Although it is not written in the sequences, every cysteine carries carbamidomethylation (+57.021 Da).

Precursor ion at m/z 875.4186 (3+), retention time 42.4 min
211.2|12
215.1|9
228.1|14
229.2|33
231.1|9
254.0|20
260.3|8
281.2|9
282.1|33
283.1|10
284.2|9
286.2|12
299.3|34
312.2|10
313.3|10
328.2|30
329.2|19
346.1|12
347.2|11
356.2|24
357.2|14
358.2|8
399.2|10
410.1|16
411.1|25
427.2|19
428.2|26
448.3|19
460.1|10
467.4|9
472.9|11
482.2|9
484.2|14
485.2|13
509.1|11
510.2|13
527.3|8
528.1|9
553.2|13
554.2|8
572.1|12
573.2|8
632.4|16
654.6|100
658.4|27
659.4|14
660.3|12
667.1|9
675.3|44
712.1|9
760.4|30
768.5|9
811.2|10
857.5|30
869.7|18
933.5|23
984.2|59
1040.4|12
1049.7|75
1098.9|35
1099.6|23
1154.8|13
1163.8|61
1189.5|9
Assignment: QAVEVMTDSQLDTPYRDGGWTVR
How sure: strong, 90%
Alternative assignments: n/a
Mods: none
Calculated mass: 2623.2337 Da
Intensity explained: 51%
Source protein: Putative metal-dependent hydrolase YfiT (yfiT, O31562)
Position in protein: 40-62
Observed mass: 2623.234 Da
Fragment ions: 281.2 [b3-H2O or y4^2], 282.1 [b3-NH3], 299.3 [b3], 410.1 [b4-H2O], 411.1 [b4-NH3], 428.2 [b4], 510.2 [b5-NH3], 527.3 [b5], 654.6 [y11^2], 658.4 [b6], 675.3 [y6], 712.1 [y12^2], 768.5 [y13^2], 869.7 [precursor-H2O^3], 933.5 [y16^2 or a9], 984.2 [y17^2], 1049.7 [y18^2], 1098.9 [y19^2], 1163.8 [y20^2], 1189.5 [y10-NH3]

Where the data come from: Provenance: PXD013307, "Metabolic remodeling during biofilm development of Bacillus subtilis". The sample comes from Bacillus subtilis subsp. subtilis NCIB 3610 = ATCC 6051 = DSM 10. Sample details: strain: NCIB 3610; material: pellicle biofilm cells; time: 28 h. Digestion enzyme: trypsin. Note that fragmentation was by HCD. Fragments were measured at unit resolution, so match them within 0.5 m/z.